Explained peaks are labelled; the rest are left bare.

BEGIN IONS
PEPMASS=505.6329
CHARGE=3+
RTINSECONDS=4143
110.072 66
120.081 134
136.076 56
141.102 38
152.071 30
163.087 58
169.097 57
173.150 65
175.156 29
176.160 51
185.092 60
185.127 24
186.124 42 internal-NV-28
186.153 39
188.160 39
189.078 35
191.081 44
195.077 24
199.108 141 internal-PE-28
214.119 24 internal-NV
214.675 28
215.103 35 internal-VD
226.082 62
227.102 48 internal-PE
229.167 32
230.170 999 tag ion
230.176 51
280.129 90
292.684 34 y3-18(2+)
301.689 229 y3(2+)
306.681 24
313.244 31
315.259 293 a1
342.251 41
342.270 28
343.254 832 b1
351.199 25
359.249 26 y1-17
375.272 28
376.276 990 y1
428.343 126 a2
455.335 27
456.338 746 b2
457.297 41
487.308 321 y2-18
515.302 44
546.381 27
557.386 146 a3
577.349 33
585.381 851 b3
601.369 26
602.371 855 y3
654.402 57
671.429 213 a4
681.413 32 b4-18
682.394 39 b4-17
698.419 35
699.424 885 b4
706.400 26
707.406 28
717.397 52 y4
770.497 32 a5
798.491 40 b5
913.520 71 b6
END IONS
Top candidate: [TMT6plex]-LIENVDPEK[TMT6plex] - high
Molecular formula: C62[13C]8H117N13[15N]2O21
Backbone bonds with an ion: 7 of 8
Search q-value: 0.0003
Protein: Gamma-soluble NSF attachment protein (NAPG, Q99747)
Protein positions: 124-132
Organism: Homo sapiens
Neutral mass: 1513.877 Da
Stretches of unproven order: P7-E8

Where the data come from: Sample from Homo sapiens. Experimental condition: run type: fraction series; material: cells; fraction: 3. Protease for the digest: trypsin. Instrument: Q Exactive HF (fragmentation by HCD).